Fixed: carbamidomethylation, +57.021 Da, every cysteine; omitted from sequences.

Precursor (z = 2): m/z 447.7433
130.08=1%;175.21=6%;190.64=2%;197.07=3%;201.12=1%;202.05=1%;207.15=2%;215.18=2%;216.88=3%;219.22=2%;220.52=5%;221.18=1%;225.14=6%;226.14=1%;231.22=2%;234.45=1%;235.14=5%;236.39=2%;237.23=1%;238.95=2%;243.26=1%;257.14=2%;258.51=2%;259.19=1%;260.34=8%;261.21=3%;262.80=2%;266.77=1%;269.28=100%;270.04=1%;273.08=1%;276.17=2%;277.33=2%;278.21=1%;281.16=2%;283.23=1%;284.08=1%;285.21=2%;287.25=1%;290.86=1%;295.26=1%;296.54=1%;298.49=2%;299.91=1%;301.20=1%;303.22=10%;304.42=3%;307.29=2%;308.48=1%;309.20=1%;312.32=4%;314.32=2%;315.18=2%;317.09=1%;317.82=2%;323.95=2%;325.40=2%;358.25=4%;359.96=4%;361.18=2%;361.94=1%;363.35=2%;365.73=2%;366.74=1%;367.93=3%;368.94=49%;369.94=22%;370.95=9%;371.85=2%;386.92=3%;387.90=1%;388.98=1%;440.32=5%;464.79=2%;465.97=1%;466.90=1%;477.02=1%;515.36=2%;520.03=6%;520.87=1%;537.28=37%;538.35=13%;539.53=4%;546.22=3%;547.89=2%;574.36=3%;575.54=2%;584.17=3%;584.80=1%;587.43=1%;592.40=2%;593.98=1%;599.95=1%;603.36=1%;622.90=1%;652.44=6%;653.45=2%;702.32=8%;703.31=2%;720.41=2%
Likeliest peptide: ELDPHKR
Chance of being right: 90%
Elemental formula: C38H63N13O12; Mass error: +0.1 ppm; Matched intensity: 46%; Bond coverage: 5 of 6; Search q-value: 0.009; Protein: Large ribosomal subunit assembly factor BipA (bipA, A0A150WCS3); Position in protein: 592-598; Protein's organism: Bdellovibrio bacteriovorus; Residues the ladder does not order: E1-L2
What each peak is: 269.28 -> y_4^2 | 537.28 -> y_4 | 538.35 -> y_4+i | 303.22 -> y_2 | 702.32 -> b_6-H2O | 652.44 -> y_5 | 175.21 -> y_1 | 225.14 -> b_2-H2O | 440.32 -> y_3 | 358.25 -> b_3 | 574.36 -> b_5-H2O | 653.45 -> y_5+i | 215.18 -> a_2 | 703.31 -> b_6-H2O+i

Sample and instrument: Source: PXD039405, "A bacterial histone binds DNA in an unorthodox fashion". Conditions of this sample: organism: Bdellovibrio bacteriovorus; material: cells; extract: sucrose gradient top fraction (soluble cytosolic proteins); method: LTQ Orbitrap Velos, CID, 120 min stepped gradient. Proteins were cut into peptides with trypsin. Fragmentation type: CID. Expect fragment mass errors of up to 0.5 m/z.